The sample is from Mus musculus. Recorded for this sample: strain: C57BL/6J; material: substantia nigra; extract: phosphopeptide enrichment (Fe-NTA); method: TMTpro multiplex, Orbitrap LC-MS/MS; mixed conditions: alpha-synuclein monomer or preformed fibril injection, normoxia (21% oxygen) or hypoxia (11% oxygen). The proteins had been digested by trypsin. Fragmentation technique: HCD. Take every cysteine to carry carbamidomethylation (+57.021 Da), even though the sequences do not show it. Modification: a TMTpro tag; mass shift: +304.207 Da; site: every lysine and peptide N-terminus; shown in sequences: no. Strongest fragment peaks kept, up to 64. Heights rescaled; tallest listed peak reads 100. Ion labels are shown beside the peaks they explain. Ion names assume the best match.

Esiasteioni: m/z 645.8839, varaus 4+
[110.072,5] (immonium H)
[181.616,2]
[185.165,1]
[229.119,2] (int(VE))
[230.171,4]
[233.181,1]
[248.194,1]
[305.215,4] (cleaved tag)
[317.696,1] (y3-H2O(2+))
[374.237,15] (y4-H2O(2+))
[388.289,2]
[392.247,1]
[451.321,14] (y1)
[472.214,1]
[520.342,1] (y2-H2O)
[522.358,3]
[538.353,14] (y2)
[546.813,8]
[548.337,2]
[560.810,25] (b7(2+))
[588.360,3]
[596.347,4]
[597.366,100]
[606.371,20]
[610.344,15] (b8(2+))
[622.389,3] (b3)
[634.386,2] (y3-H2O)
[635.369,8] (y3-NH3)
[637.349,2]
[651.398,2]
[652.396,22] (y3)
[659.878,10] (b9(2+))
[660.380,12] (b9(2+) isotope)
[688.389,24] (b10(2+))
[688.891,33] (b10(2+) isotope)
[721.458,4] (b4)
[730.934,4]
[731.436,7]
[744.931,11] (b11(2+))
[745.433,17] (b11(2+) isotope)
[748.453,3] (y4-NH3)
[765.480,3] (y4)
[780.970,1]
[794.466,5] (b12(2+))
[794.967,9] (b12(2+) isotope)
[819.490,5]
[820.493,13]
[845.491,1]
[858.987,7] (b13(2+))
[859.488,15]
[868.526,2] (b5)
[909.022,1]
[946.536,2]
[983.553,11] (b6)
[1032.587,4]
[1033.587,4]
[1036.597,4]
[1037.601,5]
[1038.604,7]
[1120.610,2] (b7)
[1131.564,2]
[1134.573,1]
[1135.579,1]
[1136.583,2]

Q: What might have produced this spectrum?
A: FGLVFDHVVGIVEVINSK (0.99)

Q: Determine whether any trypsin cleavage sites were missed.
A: Missed sites: 0.